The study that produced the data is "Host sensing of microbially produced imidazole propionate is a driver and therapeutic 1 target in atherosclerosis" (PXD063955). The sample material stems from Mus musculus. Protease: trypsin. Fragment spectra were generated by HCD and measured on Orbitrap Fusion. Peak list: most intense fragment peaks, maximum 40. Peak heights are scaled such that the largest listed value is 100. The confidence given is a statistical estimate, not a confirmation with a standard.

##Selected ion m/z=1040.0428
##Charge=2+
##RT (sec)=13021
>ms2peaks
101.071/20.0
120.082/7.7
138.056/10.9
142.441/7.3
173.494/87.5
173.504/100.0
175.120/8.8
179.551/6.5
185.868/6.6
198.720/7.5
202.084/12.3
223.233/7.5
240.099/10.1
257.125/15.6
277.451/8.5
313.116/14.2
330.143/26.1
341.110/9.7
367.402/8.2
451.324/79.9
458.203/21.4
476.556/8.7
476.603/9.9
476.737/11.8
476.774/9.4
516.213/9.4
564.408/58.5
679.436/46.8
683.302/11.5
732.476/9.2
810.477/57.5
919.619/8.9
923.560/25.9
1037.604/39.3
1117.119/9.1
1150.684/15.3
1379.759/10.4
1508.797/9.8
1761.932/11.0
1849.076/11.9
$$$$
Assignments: 451.324: y1, 564.408: y2, 679.436: y3, 810.477: y4, 923.560: y5, 1037.604: y6, 1150.684: y7, 1379.759: y9, 1508.797: y10, 202.084: b2, 330.143: b3, 458.203: b4, 313.116: b3-NH3, 683.302: b6-NH3, 257.125: int. QQ, 101.071: imm Q
Leading candidate: SNQQLENDLNLMDIK(+304.21) [99%]
Calculated monoisotopic mass: 2078.0639 Da | Mass error: +3.5 ppm | Intensity explained: 55% | Protein match: Ras GTPase-activating-like protein IQGAP1 (Iqgap1, Q9JKF1) | Protein positions: 902-916 | Neutral mass: 2078.071 Da | Order not shown by the fragments: S1-N2, N7-D8